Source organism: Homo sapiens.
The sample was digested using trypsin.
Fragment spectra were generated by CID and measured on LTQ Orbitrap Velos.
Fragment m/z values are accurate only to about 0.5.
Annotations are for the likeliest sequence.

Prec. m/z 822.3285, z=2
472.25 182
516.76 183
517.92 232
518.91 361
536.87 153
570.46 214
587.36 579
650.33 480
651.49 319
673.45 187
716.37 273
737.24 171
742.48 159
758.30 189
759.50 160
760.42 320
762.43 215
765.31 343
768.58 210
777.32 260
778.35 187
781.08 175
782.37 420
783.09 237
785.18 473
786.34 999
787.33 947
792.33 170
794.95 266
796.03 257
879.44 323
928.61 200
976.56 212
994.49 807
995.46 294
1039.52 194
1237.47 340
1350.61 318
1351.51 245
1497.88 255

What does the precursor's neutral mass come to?
M = (m/z − 1.00728) × 2 = 1642.642 Da.

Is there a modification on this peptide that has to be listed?
Yes. Modification entry: acetylation on the N-terminus and phosphorylation on Y9.

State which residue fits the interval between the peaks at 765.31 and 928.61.
They sit 163.30 apart, and that matches tyrosine (Y) (residue mass 163.06).

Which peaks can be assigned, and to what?
y4	650.33
y5	765.31
y6	928.61
b4	472.25
b5	587.36
b6	716.37
b7	879.44
b8	994.49
b9	1237.47
b10	1350.61
y7-H2O	1039.52
b8 M+1	995.46
b10 M+1	1351.51

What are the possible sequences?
{"[Acetyl]-GTRDDEYDY[Phospho]LFK": "good, 90%"}